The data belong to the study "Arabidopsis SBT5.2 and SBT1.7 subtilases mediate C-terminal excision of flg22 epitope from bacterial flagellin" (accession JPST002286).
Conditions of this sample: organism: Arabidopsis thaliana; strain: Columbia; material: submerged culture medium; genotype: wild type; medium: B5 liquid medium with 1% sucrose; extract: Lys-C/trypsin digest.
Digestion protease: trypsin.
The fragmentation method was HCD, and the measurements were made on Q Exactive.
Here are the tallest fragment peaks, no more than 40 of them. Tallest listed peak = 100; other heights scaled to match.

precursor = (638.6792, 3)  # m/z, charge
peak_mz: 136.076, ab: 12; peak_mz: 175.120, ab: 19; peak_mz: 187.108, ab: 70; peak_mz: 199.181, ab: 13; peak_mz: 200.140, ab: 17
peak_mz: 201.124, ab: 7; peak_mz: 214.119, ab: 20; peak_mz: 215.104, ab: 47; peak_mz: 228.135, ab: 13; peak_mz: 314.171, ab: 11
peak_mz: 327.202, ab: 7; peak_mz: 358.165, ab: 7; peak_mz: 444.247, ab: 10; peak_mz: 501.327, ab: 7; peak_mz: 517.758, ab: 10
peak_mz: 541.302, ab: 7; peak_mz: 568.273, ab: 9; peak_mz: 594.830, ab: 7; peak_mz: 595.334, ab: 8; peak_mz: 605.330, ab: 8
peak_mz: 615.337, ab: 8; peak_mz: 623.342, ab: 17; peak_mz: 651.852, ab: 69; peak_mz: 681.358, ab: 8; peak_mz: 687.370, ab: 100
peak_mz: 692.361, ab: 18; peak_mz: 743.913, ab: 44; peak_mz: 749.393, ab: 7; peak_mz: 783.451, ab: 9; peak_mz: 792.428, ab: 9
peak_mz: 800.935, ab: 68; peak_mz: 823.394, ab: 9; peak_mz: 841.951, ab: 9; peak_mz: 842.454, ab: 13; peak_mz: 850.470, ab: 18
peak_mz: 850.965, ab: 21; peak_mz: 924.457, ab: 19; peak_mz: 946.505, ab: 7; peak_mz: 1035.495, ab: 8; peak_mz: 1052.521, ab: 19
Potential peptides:
1. DVVNLAGGPQYAVELGRR [99%]
Modified residues: none | Molecular formula: C83H136N26O26 | Calculated monoisotopic mass: 1913.0119 Da | Explained intensity: 79% | Backbone bonds with an ion: 9 of 17 | Observed mass: 1913.016 Da | Order not fixed by the main ion series: D1-V2, P9-E14, L15-R17
Matched peaks:
ion	m/z
y(1) +R	175.120
y(4) +LGR	501.327
y(10)++	594.830
y(11)++ +G	623.342
y(12)++ +G	651.852
y(13)++ +A	687.370
y(14)++ +L	743.913
y(15)++ +N	800.935
y(16)++ +V	850.470
b(2) +DV	215.104
b(3) +V	314.171
b(5) +NL	541.302
y(7)-NH3	783.451
y(15)-NH3++	792.428
y(16)-NH3++	841.951
a(2)	187.108
internal NL-CO	200.140
internal VN	214.119
internal NL	228.135
internal VNL	327.202
imm(Y)	136.076
y(10)++ isotope	595.334
y(16)-NH3++ isotope	842.454
y(16)++ isotope	850.965